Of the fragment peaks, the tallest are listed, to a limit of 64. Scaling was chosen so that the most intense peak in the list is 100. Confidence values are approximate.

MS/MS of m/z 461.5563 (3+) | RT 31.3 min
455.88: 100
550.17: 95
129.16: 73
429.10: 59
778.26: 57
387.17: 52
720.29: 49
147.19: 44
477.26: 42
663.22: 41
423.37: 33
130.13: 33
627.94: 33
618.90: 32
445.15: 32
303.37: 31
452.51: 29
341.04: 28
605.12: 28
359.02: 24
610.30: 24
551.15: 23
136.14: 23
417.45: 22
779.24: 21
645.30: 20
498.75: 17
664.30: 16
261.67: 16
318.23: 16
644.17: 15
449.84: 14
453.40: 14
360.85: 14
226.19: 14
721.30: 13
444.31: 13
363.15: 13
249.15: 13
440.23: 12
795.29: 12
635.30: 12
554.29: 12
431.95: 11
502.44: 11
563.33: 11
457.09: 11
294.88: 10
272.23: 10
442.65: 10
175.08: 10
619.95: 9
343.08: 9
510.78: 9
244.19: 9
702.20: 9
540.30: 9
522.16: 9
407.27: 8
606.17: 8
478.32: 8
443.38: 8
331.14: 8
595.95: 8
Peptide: DRDYLDKNSEK - 99%
Molecular formula: C57H91N17O23; Calculated monoisotopic mass: 1381.6474 Da; Backbone bonds with an ion: 9 of 10; Observed mass: 1381.647 Da; Stretches of unproven order: R2-D3
Fragment annotation: 136.14 -> immonium Y; 147.19 -> y1; 303.37 -> y5++; 360.85 -> y6++; 363.15 -> y3; 387.17 -> b3; 423.37 -> y10+++; 455.88 -> prec-H2O+++; 477.26 -> y4; 478.32 -> y4 iso1; 498.75 -> y8++; 510.78 -> b8++; 522.16 -> a4; 550.17 -> b4; 551.15 -> b4 iso1; 554.29 -> b9++; 618.90 -> b10++; 663.22 -> b5; 664.30 -> b5 iso1; 720.29 -> y6; 721.30 -> y6 iso1; 778.26 -> b6; 779.24 -> b6 iso1

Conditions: The protein sample was treated with trypsin for digestion. The peptide ions were fragmented by HCD. Expect fragment mass errors of up to 0.5 m/z.